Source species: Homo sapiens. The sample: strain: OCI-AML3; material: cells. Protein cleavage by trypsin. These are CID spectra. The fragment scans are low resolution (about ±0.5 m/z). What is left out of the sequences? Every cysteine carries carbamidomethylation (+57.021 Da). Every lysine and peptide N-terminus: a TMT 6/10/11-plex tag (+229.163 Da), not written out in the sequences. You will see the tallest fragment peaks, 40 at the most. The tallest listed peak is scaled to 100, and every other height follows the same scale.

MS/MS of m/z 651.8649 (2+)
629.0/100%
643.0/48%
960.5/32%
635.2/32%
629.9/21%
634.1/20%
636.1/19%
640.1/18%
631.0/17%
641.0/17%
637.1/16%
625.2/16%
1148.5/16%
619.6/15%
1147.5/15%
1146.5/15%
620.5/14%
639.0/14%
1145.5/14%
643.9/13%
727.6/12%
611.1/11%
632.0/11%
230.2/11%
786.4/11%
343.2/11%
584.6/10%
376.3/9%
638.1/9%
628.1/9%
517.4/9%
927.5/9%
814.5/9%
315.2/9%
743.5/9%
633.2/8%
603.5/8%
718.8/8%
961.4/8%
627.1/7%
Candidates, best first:
  LSSPAT(fo)LNSR 0.25
Neutral mass: 1301.715 Da
Peak labels: 376.3 = y3; 786.4 = y7; 960.5 = y9; 343.2 = b1; 517.4 = b3; 814.5 = b6; 927.5 = b7; 315.2 = a1; 643.0 = precursor-H2O(2+); 961.4 = y9 isotope